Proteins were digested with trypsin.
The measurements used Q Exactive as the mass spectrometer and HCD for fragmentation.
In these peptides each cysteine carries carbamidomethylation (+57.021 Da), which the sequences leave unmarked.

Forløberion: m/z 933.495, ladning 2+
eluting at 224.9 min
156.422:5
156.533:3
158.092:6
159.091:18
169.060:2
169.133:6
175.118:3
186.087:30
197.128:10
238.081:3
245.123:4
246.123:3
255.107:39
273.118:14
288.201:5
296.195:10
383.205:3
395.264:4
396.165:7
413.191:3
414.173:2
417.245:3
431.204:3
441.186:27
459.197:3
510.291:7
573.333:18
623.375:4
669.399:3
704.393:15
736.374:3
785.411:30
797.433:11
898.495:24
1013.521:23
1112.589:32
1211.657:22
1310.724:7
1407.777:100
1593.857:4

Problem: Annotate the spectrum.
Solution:
| m/z | ion |
|---|---|
| 175.12 | y1+ |
| 288.20 | y2+ |
| 417.25 | y3+ |
| 573.33 | y5+ |
| 785.41 | y7+ |
| 898.50 | y8+ |
| 1013.52 | y9+ |
| 1112.59 | y10+ |
| 1211.66 | y11+ |
| 1310.72 | y12+ |
| 1407.78 | y13+ |
| 704.39 | y13++ |
| 1593.86 | y14+ |
| 797.43 | y14++ |
| 186.09 | b2+ |
| 273.12 | b3+ |
| 459.20 | b4+ |
| 169.06 | b2-NH3+ |
| 255.11 | b3-H2O+ |
| 441.19 | b4-H2O+ |
| 736.37 | b7-H2O+ |
| 158.09 | a2+ |
| 245.12 | a3+ |
| 431.20 | a4+ |
| 169.13 | internal PV-CO |
| 197.13 | internal PV |
| 296.20 | internal PVV |
| 383.21 | internal WPV |
| 395.26 | internal PVVV |
| 510.29 | internal PVVVD |
| 623.38 | internal PVVVDL |
| 159.09 | immonium W |

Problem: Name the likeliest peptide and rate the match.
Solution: NASWPVVVDLPDGVELR (0.99)

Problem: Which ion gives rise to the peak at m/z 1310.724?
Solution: It is y12+ at m/z 1310.724: the last 12 residues (VVVDLPDGVELR), charge 1+.

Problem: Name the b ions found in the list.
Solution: b2, b3 and b4.

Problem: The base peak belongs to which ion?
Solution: Identity of m/z 1407.777: y13+ - the last 13 residues (PVVVDLPDGVELR), charge 1+.

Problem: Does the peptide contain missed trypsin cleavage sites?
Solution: No missed cleavages.